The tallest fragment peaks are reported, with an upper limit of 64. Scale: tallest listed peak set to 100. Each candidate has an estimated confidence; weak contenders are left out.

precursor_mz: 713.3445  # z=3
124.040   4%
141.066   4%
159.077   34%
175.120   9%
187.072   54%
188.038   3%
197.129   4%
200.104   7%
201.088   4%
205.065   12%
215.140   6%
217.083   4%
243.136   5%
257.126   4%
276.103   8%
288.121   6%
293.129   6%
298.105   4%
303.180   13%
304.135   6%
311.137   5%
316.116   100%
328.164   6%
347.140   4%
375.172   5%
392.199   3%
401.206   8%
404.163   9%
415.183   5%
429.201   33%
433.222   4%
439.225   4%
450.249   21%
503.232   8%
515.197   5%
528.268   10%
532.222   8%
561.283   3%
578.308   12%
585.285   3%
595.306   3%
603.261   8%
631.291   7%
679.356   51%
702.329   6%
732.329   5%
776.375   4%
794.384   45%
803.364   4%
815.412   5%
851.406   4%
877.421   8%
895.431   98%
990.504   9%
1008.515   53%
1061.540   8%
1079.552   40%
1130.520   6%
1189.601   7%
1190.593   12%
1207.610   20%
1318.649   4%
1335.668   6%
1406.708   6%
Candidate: DAEIVGM(+15.99)AQQALTDTQFGAR
Conf.: 99%
Molecular formula: C89H144N26O33S | Share of listed intensity explained: 90% | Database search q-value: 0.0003 | Observed mass: 2137.012 Da | Order not shown by the fragments: D1-A2, G18-A19
What each peak is: a2 159.077 | y1 175.120 | b2 187.072 | internal LT-H2O 197.129 | internal AQ 200.104 | internal AE 201.088 | internal GM(+15.99) 205.065 | internal LT 215.140 | internal TD 217.083 | internal EI 243.136 | internal QQ 257.126 | internal GM(+15.99)A 276.103 | a3 288.121 | b3-H2O 298.105 | y3 303.180 | internal VGM(+15.99) 304.135 | b3 316.116 | internal AQQ 328.164 | internal M(+15.99)AQ 347.140 | internal VGM(+15.99)A 375.172 | a4 401.206 | internal GM(+15.99)AQ 404.163 | b4 429.201 | y4-NH3 433.222 | y4 450.249 | b5 528.268 | y5-NH3 561.283 | y5 578.308 | b6 585.285 | y11-H2O^2 595.306 | y6 679.356 | b7 732.329 | y7-H2O 776.375 | y7 794.384 | b8 803.364 | y8-H2O 877.421 | y8 895.431 | y9-H2O 990.504 | y9 1008.515 | y10-H2O 1061.540 | y10 1079.552 | b11 1130.520 | y11-H2O 1189.601 | y11-NH3 1190.593 | y11 1207.610 | y12-NH3 1318.649 | y12 1335.668 | y13 1406.708

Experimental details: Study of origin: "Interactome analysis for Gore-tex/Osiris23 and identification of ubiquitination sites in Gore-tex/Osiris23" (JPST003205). Species sampled: Drosophila melanogaster. Recorded for this sample: strain: Schneider 2 (S2) cells; material: cultured cells; medium: Sf-900II serum-free medium. Protease used: trypsin.